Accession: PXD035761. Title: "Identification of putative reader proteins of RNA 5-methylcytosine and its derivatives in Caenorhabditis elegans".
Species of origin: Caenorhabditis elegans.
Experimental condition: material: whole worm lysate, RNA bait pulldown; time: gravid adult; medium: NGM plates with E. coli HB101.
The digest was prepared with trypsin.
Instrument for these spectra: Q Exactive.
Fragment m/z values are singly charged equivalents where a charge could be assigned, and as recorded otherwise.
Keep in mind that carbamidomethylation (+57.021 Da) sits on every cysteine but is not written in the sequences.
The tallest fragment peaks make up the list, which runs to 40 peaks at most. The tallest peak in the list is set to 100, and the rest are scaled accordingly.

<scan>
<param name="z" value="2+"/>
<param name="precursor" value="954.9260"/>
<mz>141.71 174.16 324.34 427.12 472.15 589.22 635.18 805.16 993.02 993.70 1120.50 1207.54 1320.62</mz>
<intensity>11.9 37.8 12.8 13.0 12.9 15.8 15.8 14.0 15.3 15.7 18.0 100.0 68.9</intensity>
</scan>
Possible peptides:
  EMDNVISFDGSYVNYR	possible
Neutral mass: 1907.837 Da
Peak identities: 472.15 b4-H2O, 589.22 b5, 1120.50 y9, 1207.54 y10, 1320.62 y11